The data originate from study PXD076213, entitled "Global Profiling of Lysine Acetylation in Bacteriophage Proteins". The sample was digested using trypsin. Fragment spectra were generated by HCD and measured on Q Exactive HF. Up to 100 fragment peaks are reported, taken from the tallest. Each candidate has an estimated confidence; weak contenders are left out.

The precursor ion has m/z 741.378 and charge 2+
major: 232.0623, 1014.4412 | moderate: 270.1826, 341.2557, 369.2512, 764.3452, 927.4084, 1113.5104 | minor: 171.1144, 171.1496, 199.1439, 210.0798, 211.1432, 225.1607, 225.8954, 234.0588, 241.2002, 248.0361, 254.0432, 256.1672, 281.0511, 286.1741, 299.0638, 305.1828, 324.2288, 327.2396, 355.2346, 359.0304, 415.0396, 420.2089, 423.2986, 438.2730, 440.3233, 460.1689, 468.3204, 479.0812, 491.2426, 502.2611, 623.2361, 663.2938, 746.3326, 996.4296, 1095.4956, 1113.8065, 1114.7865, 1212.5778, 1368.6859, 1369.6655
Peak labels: b2 (171.11) | internal VV-CO (171.15) | internal VV (199.14) | internal GVV (256.17) | b3 (270.18) | y3 (305.18) | a4 (341.26) | internal GVVV (355.23) | b4 (369.25) | y4 (420.21) | a5 (440.32) | b5 (468.32) | y5 (491.24) | y7 (663.29) | y8-H2O (746.33) | y8 (764.35) | y9 (927.41) | y10-H2O (996.43) | y10 (1014.44) | y11-H2O (1095.50) | y11 (1113.51) | y12 (1212.58)
Proposed peptide: IGVVVSYTGDADTGK (99%)
Mods: none
Formula: C64H104N16O24
Matched intensity: 59%
Bond coverage: 10 of 14
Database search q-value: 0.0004